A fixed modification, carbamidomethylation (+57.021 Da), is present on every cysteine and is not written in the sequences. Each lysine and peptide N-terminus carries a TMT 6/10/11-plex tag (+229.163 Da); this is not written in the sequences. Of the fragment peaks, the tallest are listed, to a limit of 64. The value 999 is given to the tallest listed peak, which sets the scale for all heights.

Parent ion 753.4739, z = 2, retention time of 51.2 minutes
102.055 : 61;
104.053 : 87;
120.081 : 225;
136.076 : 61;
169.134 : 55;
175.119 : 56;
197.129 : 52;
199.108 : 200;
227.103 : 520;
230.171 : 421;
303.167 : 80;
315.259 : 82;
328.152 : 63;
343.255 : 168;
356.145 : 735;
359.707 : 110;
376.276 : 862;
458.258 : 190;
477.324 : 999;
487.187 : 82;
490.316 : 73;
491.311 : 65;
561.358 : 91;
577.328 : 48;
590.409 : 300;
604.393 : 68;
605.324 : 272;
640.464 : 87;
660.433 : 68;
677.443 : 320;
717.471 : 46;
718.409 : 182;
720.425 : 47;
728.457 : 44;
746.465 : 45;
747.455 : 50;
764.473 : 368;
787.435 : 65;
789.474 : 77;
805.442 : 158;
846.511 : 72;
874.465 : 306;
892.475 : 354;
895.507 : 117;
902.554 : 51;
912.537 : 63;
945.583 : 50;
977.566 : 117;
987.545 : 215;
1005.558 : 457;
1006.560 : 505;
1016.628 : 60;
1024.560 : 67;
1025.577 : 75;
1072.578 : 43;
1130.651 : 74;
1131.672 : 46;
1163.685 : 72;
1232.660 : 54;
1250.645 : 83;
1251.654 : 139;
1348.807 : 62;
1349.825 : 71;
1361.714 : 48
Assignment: IFAVEILDK 99%
Calculated mass: 1504.9271 Da
Precursor mass error: +4.1 ppm
Cleavages seen: 8 of 8
Source protein: Tudor domain-containing protein 7 (Tdrd7, Q9R1R4)
Protein positions: 618-626
Protein's organism: Rattus norvegicus
Measured neutral mass: 1504.933 Da
Residues the ladder does not order: none
Matched peaks:
102.055 : 61 <imm(E)>;
104.053 : 87 <unassigned>;
120.081 : 225 <imm(F)>;
136.076 : 61 <unassigned>;
169.134 : 55 <unassigned>;
175.119 : 56 <unassigned>;
197.129 : 52 <unassigned>;
199.108 : 200 <unassigned>;
227.103 : 520 <unassigned>;
230.171 : 421 <cleaved tag>;
303.167 : 80 <unassigned>;
315.259 : 82 <a1>;
328.152 : 63 <unassigned>;
343.255 : 168 <b1>;
356.145 : 735 <unassigned>;
359.707 : 110 <unassigned>;
376.276 : 862 <y1>;
458.258 : 190 <unassigned>;
477.324 : 999 <unassigned>;
487.187 : 82 <unassigned>;
490.316 : 73 <b2>;
491.311 : 65 <y2>;
561.358 : 91 <b3>;
577.328 : 48 <unassigned>;
590.409 : 300 <unassigned>;
604.393 : 68 <y3>;
605.324 : 272 <unassigned>;
640.464 : 87 <unassigned>;
660.433 : 68 <b4>;
677.443 : 320 <unassigned>;
717.471 : 46 <y4>;
718.409 : 182 <unassigned>;
720.425 : 47 <unassigned>;
728.457 : 44 <unassigned>;
746.465 : 45 <unassigned>;
747.455 : 50 <unassigned>;
764.473 : 368 <unassigned>;
787.435 : 65 <unassigned>;
789.474 : 77 <b5>;
805.442 : 158 <unassigned>;
846.511 : 72 <y5>;
874.465 : 306 <unassigned>;
892.475 : 354 <unassigned>;
895.507 : 117 <unassigned>;
902.554 : 51 <b6>;
912.537 : 63 <unassigned>;
945.583 : 50 <y6>;
977.566 : 117 <unassigned>;
987.545 : 215 <unassigned>;
1005.558 : 457 <unassigned>;
1006.560 : 505 <unassigned>;
1016.628 : 60 <y7>;
1024.560 : 67 <unassigned>;
1025.577 : 75 <unassigned>;
1072.578 : 43 <unassigned>;
1130.651 : 74 <b8>;
1131.672 : 46 <unassigned>;
1163.685 : 72 <y8>;
1232.660 : 54 <unassigned>;
1250.645 : 83 <unassigned>;
1251.654 : 139 <unassigned>;
1348.807 : 62 <unassigned>;
1349.825 : 71 <unassigned>;
1361.714 : 48 <unassigned>

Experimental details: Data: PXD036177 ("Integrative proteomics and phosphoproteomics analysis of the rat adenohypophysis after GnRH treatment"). Species of origin: Rattus norvegicus. Recorded for this sample: material: adenohypophysis; multiplexed conditions: negative control and GnRH (gonadorelin) treated. Proteins were subjected to digestion with trypsin. Peptides were fragmented with HCD and the spectra were recorded on Q Exactive HF.